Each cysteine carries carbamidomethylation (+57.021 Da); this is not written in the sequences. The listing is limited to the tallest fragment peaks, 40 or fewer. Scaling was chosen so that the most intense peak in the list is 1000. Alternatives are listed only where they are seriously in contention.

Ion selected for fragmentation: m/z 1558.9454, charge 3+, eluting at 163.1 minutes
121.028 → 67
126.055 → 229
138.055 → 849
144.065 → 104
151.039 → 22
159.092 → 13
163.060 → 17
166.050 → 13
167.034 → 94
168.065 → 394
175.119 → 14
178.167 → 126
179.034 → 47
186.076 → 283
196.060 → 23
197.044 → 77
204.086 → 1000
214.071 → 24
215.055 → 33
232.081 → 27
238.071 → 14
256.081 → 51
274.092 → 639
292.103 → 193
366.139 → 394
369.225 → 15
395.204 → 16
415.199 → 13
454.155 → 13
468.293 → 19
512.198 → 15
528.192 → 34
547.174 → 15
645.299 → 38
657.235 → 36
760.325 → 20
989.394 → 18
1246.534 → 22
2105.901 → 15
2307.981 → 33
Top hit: unknown
Measured neutral mass: 4673.814 Da

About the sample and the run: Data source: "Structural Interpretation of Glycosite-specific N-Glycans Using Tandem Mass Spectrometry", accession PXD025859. Recorded for this sample: organism: Mus musculus; material: brain; treatment: untreated; extract: C18 desalting, MAX then HILIC glycopeptide enrichment. The protease here was trypsin. The measurements used Orbitrap Fusion Lumos as the mass spectrometer and HCD for fragmentation.